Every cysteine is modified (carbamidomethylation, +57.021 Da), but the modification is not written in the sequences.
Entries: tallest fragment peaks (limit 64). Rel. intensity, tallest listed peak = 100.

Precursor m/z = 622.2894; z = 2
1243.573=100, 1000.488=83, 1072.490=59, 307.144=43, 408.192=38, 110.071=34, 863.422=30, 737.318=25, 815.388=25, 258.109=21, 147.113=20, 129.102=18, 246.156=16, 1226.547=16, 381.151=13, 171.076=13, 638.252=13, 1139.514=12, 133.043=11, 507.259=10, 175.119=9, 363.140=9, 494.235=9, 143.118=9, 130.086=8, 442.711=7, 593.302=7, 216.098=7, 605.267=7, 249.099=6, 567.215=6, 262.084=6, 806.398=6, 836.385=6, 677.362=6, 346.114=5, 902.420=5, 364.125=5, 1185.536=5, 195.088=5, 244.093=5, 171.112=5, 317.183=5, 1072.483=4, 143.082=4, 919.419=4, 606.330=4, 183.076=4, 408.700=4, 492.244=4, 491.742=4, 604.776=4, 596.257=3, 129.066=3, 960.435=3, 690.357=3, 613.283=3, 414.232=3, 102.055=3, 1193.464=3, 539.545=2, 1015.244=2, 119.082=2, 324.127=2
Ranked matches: {"NEHGEAVVTCK": "99%"}
Modifications: only the fixed ones
Calculated mass: 1242.5663 Da
Precursor error: -1.6 ppm
Matched intensity: 69%
Cleavages seen: 9 of 10
Protein's organism: Danio rerio
Annotated peaks: {"147.11": "y1+ +K", "307.14": "y2+ +C", "408.19": "y3+ +T", "507.26": "y4+ +V", "606.33": "y5+ +V", "677.36": "y6+ +A", "806.40": "y7+ +E", "863.42": "y8+ +G", "1000.49": "y9+ +H", "244.09": "b2+ +NE", "381.15": "b3+ +H", "567.22": "b5+ +GE", "638.25": "b6+ +A", "737.32": "b7+ +V", "836.39": "b8+ +V", "129.10": "y1-H2O+", "130.09": "y1-NH3+", "491.74": "y9-H2O++", "363.14": "b3-H2O+", "364.13": "b3-NH3+", "919.42": "b9-H2O+", "216.10": "a2+", "613.28": "precursor-H2O++", "1243.57": "precursor+", "143.12": "AV-CO internal", "171.11": "AV internal", "195.09": "HG internal", "258.11": "GEA internal", "262.08": "TC internal", "102.06": "immonium E", "110.07": "immonium H", "133.04": "immonium C(cam)", "492.24": "y9-H2O++ isotope"}

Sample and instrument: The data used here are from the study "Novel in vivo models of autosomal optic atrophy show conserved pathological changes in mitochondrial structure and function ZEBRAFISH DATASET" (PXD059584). The sample was taken from Danio rerio. Sample conditions: material: larval heads. The digestion used trypsin. Tandem mass spectra were obtained on Q Exactive. Processing: isotope clusters collapsed and converted to charge 1; other peaks left as measured.